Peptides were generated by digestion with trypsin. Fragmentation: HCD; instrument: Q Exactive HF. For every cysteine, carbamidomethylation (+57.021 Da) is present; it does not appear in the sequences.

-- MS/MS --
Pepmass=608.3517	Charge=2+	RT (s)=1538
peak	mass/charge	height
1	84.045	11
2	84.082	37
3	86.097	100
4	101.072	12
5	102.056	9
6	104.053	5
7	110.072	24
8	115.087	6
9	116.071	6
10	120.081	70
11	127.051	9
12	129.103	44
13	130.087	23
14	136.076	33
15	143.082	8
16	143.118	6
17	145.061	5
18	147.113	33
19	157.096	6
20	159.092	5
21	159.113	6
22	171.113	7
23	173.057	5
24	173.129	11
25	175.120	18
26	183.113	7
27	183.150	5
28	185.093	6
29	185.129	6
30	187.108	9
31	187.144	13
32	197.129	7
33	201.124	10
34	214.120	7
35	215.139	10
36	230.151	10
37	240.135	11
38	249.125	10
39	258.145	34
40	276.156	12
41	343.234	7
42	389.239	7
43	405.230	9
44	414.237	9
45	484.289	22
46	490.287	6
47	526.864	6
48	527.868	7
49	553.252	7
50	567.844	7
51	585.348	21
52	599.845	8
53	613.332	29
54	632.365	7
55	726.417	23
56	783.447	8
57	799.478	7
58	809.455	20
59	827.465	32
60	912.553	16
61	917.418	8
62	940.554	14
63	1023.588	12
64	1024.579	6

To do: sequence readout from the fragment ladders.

The precursor has m/z 608.3517 and charge 2+, which gives a neutral mass of 1214.689 Da.

y ladder as read from the C-terminus, with water plus a proton (19.018) as the base:
y1 147.113: +128.095 = K
y2 276.156: +129.043 = perhaps E
y3 389.239: +113.083 = L/I
y4 490.287: +101.048 = T
What remains between the final y ion and the whole peptide (MH+)? 725.41 = a gap (residues unknown)

Starting from a proton (1.007), the b series reads from the N-terminus:
b 484.289: +483.282 = a gap (residues unknown)
b 613.332: +129.043 = E
b 726.417: +113.085 = L/I
b 827.465: +101.048 = T
b 940.554: +113.089 = L/I
Going from the last b ion to the whole peptide (MH+ minus water): 257.13 = a gap that could be A + W, or E + K, or R + T

That gives [gap 483.282]ELTL[gap 129.043]K; these steps do not settle the rest. Leu and Ile weigh the same, so both are written L.

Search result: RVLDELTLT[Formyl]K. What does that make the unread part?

483.282: RVLD, 483.281 by calculation
129.043: T[Formyl], 129.043 by calculation
Its calculated mass is 1214.687 Da, and the precursor gives 1214.689.

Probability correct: 90%
Identified fragments: 84.05 is imm(E-H2O); 84.08 is imm(K-NH3); 86.10 is imm(L/I); 102.06 is imm(E); 129.10 is y1-H2O; 130.09 is y1-NH3; 147.11 is y1; 187.14 is int. LT-CO; 197.13 is int. LT-H2O; 215.14 is int. LT; 258.15 is y2-H2O; 276.16 is y2; 389.24 is y3; 405.23 is b7-H2O^2; 414.24 is b7^2; 484.29 is b4; 490.29 is y4; 599.85 is p-NH3^2; 613.33 is b5; 726.42 is b6; 809.46 is b7-H2O; 827.47 is b7; 912.55 is a8; 940.55 is b8